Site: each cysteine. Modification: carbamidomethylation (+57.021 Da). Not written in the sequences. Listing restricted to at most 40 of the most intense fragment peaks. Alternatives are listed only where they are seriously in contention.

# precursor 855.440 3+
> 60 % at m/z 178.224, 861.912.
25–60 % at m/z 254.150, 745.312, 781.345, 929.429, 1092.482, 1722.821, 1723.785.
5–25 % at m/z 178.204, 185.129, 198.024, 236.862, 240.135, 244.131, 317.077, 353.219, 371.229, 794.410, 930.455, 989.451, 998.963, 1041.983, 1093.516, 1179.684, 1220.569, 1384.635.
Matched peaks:
* 745.312 = y5
* 929.429 = y7 +AI
* 1092.482 = y8 +Y
* 1220.569 = y9 +Q
* 1722.821 = y12 +PK[GG]Y
* 861.912 = y12++
* 185.129 = b2 +IA
* 371.229 = b4 +SV
* 254.150 = b3-H2O
* 353.219 = b4-H2O
Match: IASVLGISTPK[GG]YQYAIDEYYR
Confidence: 0.90
Competing matches: n/a
Mods: a diglycine remnant of ubiquitin on K11
Chemical formula: C118H178N28O36
Monoisotopic mass: 2563.2959 Da
Intensity explained: 43%
Backbone bonds with an ion: 7 of 20
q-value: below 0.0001
Organism: Homo sapiens
Order not shown by the fragments: I1-A2, S3-V4, L5-T9, P10-Y12, A15-I16, D17-R21

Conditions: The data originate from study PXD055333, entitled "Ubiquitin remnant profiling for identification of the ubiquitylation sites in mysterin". The sample analysed here came from Homo sapiens. Recorded for this sample: strain: HEK293T; material: cells; genotype: mysterin wild type overexpression; extract: K-ε-GG ubiquitin remnant peptide enrichment. Digestion was done with trypsin. Instrument: Orbitrap Fusion Lumos (fragmentation by HCD).